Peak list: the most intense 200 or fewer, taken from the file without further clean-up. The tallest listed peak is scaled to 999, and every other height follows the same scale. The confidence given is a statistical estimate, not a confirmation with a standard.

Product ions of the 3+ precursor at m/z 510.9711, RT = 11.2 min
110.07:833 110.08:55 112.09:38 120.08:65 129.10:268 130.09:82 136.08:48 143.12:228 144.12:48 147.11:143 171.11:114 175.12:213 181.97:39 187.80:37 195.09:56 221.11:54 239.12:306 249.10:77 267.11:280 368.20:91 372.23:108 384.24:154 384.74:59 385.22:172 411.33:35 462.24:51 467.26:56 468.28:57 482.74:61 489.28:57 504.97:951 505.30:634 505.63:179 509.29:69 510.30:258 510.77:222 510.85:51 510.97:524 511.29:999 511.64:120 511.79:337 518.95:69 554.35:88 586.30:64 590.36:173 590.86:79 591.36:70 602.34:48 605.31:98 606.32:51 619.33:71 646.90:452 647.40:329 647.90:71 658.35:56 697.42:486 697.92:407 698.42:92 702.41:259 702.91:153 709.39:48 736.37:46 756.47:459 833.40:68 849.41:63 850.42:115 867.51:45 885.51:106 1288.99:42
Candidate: HTLAVLEGRPGPKR, 90%
Modified residues: none
Elemental formula: C67H115N23O18
Theoretical neutral mass: 1529.8790 Da
Backbone bonds with an ion: 6 of 13
Protein's organism: Acididesulfobacillus acetoxydans
Order not shown by the fragments: A4-E7, G8-R9, P10-K13
Interpreted peaks:
ion	m/z
imm. H	110.07
imm. R-NH3	112.09
internal AV-CO	143.12
internal AV-CO iso1	144.12
internal AV	171.11
y1	175.12
b2-H2O	221.11
b2	239.12
y7++	384.24
y7++ iso1	384.74
b9++	489.28
p-H2O+++	504.97
p-H2O+++ iso1	505.30
p-H2O+++ iso2	505.63
p+++	510.97
y5	554.35
y11++	590.36
y11++ iso1	590.86
y11++ iso2	591.36
y12++	646.90
y12++ iso1	647.40
y12++ iso2	647.90
y13++	697.42
y13++ iso1	697.92
y13++ iso2	698.42

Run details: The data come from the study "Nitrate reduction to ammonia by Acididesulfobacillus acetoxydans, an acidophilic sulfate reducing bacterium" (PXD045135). The sample material stems from Acididesulfobacillus acetoxydans. Conditions of this sample: strain: DSM 29876; material: cells; medium: anoxic basal medium with glycerol and yeast extract; time: mid-exponential phase; treatment: sulfate as electron acceptor (20 mM sulfate). Protease: trypsin. Setup: Orbitrap Exploris 480, HCD.